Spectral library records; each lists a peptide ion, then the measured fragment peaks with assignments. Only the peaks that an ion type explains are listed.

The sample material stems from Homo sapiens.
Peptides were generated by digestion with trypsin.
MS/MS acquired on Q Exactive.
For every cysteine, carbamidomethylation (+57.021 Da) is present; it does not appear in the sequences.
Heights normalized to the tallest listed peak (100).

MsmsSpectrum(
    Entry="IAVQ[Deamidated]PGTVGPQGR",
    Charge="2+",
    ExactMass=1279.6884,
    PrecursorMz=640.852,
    MZ=[143.117, 155.081, 157.133, 171.112, 175.118, 185.128, 201.123, 229.118, 232.140, 256.128, 284.196, 300.154, 385.244, 413.238, 457.250, 514.272, 613.341, 771.412, 850.453, 851.438, 868.462, 979.494, 997.504, 1096.572],
    ab=[3, 1, 3, 3, 3, 14, 2, 5, 1, 1, 9, 2, 2, 3, 2, 13, 4, 6, 5, 2, 100, 2, 14, 5],
    ion=["AV-CO internal", "PG internal", "a2", "AV internal", "y1", "b2", "TV internal", "VQ[Deamidated] internal", "y2", "PGT internal", "b3", "AVQ[Deamidated] internal", "a4", "b4", "y4", "y5", "y6", "y8", "y9-H2O", "y9-NH3", "y9", "y10-H2O", "y10", "y11"]
)
Assignment confidence: 0.99